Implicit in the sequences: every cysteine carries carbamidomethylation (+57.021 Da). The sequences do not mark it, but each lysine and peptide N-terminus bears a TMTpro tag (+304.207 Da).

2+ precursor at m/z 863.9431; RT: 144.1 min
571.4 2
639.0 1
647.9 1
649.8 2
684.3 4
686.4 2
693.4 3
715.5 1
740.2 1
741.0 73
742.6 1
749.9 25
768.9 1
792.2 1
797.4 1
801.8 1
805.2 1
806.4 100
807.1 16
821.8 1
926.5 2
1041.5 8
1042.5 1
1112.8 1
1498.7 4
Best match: AAFANFDPCSLLP - probable
Mods: only the fixed ones | Calculated mass: 1725.8721 Da | Mass error: -0.3 ppm | Bonds covered: 3 of 12 | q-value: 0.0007 | Protein match: Carbonic anhydrase 2 (Ca2, P00920) | Specificity: one end was not made by the enzyme | Order taken from the database: A1-F6, P8-L11, L12-P13
Fragment ions:
571.4: y5-H2O
926.5: b6
1041.5: b7
1042.5: b7 isotope
1498.7: b11

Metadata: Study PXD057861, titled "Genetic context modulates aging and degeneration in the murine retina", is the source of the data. Species: Mus musculus. Experimental condition: material: retina; mixed conditions: nine mouse strains at 4, 12 and 18 months, both sexes, plus pooled carrier channel. Enzymatic digestion was performed using trypsin. The mass spectrometer used was Orbitrap Eclipse, with CID as the fragmentation method. Fragment tolerance: 0.5 m/z.